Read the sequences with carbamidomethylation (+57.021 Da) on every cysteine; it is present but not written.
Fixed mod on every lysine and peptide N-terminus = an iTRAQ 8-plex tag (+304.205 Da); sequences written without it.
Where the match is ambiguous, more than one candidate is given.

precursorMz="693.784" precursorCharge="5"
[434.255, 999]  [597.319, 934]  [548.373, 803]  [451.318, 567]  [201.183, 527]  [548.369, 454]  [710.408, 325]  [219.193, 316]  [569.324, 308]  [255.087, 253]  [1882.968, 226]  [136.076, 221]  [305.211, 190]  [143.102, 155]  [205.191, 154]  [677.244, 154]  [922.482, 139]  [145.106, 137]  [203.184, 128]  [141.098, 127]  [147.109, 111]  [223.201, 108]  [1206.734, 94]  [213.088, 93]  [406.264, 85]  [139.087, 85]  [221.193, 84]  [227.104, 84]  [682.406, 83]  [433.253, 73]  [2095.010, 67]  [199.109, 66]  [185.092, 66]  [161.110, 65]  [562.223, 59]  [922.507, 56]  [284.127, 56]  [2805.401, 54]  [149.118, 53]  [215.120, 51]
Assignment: EYIPDPEDKKPEGYDDIPK, highly likely
Mods: only the fixed ones | Molecular formula: C129[13C]28H246N34[15N]4O48 | Theoretical neutral mass: 3463.8797 Da | Explained intensity: 57% | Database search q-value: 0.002 | Order taken from the database: P4-D5, P6-I17
Assigned peaks: 136.076 -> imm. Y; 185.092 -> int(PD-CO); 199.109 -> int(PE-CO); 213.088 -> int(PD); 227.104 -> int(PE); 284.127 -> int(PEG); 305.211 -> whole tag; 406.264 -> a1; 434.255 -> b1; 451.318 -> y1; 548.369 -> y2; 569.324 -> a2; 597.319 -> b2; 677.244 -> int(PEGYDD); 682.406 -> a3; 710.408 -> b3; 922.482 -> b5; 1206.734 -> int(PEDKK)

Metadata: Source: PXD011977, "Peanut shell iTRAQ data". Source species: Arachis hypogaea. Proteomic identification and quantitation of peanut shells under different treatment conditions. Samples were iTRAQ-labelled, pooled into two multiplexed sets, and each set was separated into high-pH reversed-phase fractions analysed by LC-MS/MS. The sample: run type: fraction series; material: shell; extract: high-pH reversed-phase peptide fraction; itraq channels: mixed treatment conditions. The enzyme used for digestion was trypsin. MS/MS acquired on TripleTOF 5600.